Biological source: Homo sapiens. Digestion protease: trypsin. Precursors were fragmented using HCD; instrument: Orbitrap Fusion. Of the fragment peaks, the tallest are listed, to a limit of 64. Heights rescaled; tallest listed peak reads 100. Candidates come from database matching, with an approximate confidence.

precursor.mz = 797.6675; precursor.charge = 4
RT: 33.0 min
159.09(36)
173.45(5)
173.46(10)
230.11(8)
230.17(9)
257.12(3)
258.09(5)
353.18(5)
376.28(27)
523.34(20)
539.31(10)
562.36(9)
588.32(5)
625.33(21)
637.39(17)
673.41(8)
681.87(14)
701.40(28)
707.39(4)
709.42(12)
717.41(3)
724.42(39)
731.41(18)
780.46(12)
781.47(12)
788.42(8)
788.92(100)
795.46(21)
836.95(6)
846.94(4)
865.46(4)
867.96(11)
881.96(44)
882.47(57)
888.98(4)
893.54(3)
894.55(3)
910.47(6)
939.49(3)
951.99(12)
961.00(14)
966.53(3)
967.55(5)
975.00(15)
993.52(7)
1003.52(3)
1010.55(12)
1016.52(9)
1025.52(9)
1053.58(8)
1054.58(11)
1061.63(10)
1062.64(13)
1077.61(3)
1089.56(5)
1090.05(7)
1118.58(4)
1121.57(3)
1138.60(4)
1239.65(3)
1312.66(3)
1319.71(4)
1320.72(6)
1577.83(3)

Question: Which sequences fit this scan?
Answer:
* [+229.1629]-NFNK[+229.1629]DGDLVDWWTQQSASNFK[+229.1629], probability 0.99

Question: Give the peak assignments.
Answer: 788.92 is b10(2+) | 882.47 is b11(2+)+i | 881.96 is b11(2+) | 724.42 is y4 | 159.09 is W immonium | 376.28 is y1 | 625.33 is b7(2+) | 795.46 is y5 | 523.34 is y2 | 731.41 is b9(2+) | 637.39 is y3 | 975.00 is b12(2+) | 961.00 is y14-H2O(2+) | 681.87 is b8(2+) | 1010.55 is y7 | 539.31 is b5(2+) | 230.17 is cleaved tag | 1025.52 is b13(2+) | 1016.52 is b13-H2O(2+) | 230.11 is int. TQ | 993.52 is y7-NH3 | 1090.05 is b14(2+)+i | 1089.56 is b14(2+) | 865.46 is y6-NH3 | 1138.60 is y8 | 707.39 is y4-NH3 | 1121.57 is y8-NH3 | 1077.61 is b5 | 257.12 is int. QQ | 1239.65 is y9

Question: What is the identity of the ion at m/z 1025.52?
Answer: m/z 1025.52 is identified as b13(2+), representing the first 13 residues (NFNKDGDLVDWWT), charge 2+.

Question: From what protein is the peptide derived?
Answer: Neprilysin (MME, P08473), residues 596 to 616.